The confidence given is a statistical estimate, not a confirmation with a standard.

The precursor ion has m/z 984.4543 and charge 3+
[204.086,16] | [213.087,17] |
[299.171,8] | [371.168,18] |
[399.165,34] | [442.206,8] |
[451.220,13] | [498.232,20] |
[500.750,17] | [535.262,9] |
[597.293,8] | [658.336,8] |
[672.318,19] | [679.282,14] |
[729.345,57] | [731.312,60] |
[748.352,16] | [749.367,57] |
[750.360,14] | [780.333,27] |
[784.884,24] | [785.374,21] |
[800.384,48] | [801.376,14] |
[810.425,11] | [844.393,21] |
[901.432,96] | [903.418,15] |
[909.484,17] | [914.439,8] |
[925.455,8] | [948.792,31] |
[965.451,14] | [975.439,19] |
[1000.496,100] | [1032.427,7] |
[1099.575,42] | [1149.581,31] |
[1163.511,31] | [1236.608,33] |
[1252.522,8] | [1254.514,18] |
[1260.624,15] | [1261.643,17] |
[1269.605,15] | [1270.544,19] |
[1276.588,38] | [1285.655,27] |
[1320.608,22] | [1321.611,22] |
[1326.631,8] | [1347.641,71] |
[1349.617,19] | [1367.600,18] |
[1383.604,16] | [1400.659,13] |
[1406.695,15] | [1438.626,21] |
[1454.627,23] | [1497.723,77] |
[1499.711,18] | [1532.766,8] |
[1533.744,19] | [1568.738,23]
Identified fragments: none made
Likeliest peptide: no peptide assigned
Measured neutral mass: 2950.341 Da

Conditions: Cleavage enzyme: trypsin.